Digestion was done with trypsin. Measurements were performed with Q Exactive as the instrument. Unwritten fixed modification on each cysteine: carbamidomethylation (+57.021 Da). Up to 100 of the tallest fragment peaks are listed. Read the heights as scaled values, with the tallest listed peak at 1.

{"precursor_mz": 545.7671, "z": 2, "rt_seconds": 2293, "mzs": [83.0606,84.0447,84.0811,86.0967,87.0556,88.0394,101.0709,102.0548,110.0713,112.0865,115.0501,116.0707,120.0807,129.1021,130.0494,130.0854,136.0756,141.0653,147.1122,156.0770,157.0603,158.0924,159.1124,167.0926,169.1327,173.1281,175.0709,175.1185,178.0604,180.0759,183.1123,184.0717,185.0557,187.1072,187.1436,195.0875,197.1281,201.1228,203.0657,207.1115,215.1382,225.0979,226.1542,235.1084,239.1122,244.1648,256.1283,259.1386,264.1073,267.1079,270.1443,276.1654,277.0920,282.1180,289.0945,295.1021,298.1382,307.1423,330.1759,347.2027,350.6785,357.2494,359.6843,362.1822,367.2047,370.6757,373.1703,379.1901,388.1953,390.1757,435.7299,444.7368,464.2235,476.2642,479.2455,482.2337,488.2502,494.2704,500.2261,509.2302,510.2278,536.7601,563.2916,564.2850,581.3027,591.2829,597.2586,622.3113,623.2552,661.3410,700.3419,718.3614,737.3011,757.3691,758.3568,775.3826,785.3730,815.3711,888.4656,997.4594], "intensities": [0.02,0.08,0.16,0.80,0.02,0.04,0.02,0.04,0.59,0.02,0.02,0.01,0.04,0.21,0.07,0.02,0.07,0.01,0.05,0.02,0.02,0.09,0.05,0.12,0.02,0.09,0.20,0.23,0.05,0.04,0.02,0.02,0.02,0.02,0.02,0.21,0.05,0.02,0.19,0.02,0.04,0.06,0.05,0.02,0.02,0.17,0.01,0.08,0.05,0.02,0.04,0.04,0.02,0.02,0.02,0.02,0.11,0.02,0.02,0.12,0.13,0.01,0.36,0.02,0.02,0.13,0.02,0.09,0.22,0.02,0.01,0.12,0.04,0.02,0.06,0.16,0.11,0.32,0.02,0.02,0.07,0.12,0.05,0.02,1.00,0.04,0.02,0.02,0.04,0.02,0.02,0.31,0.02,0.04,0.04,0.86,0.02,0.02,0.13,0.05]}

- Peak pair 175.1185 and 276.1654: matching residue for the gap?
  They sit 101.0469 apart, and that matches threonine (T) (residue mass 101.0477).

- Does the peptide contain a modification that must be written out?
  No reportable modification.

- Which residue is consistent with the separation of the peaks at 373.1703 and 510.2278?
  The observed gap, 137.0575, agrees with the residue mass of histidine (H), 137.0589.

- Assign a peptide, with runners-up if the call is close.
    DSLGHSFATR [almost certain]

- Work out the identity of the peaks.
  86.0967: immonium L/I; 88.0394: a1; 110.0713: immonium H; 112.0865: immonium R-17; 120.0807: immonium F; 158.0924: y1-17; 167.0926: internal GH-28; 173.1281: internal SL-28; 175.0709: a2; 175.1185: y1; 183.1123: internal SL-18; 185.0557: b2-18; 195.0875: internal GH; 201.1228: internal SL; 203.0657: b2; 207.1115: internal SF-28; 225.0979: internal HS; 235.1084: internal SF; 259.1386: y2-17; 264.1073: internal GHS-18; 276.1654: y2; 282.1180: internal GHS; 298.1382: b3-18; 330.1759: y3-17; 347.2027: y3; 350.6785: y6-18^2; 359.6843: y6^2; 373.1703: b4; 379.1901: y7-18^2; 388.1953: y7^2; 435.7299: y8-18^2; 444.7368: y8^2; 476.2642: y4-18; 479.2455: y9-18^2; 482.2337: a5; 488.2502: y9^2; 494.2704: y4; 510.2278: b5; 536.7601: prec-18^2; 563.2916: y5-18; 581.3027: y5; 597.2586: b6; 718.3614: y6; 757.3691: y7-18; 758.3568: y7-17; 775.3826: y7; 815.3711: b8; 888.4656: y8